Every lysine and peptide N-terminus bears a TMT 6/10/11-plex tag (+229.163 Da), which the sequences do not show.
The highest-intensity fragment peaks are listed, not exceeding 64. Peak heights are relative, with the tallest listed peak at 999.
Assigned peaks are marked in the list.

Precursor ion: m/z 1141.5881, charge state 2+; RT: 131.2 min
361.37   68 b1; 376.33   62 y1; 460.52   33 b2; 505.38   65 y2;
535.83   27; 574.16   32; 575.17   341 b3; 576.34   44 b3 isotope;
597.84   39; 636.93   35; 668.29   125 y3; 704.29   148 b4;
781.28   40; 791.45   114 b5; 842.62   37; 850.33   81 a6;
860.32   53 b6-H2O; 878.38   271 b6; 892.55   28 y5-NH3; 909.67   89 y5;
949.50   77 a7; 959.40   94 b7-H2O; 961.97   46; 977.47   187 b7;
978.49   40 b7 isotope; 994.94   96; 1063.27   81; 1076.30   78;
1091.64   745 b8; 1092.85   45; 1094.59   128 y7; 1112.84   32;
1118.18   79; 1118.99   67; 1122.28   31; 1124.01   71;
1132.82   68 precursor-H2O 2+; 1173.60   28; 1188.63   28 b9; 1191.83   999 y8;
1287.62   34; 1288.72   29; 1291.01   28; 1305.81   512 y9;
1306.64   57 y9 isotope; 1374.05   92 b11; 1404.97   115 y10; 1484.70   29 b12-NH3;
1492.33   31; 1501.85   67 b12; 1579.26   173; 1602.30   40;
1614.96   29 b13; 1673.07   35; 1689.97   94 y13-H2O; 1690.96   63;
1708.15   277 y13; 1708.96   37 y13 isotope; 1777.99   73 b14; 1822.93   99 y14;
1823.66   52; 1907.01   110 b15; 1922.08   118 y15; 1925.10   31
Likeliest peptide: MVDESSVNPGQQLYEK (99%)
PTMs: only the fixed ones
Chemical formula: C93[13C]8H162N22[15N]2O33S
Error: -2.2 ppm
Intensity explained: 80%
Bonds covered: 14 of 15
Source protein: Hexokinase-4 (Gck, P52792)
Organism: Mus musculus
Precursor neutral mass: 2281.162 Da
Order not fixed by the main ion series: G10-Q11

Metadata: This one is from Mus musculus. The study asks what enzyme drives futile creatine cycling in thermogenic fat cells. A purified mitochondrial fraction with phosphocreatine hydrolase activity was analysed by quantitative proteomics, identifying TNAP, and adipose tissue from mice with adipocyte TNAP depletion was compared with controls. Samples were TMTpro-multiplexed, so each run holds several conditions. Protein digestion was performed with trypsin. These are CID spectra acquired on Orbitrap Fusion Lumos. Fragment masses are of low resolution, good to about 0.5 m/z.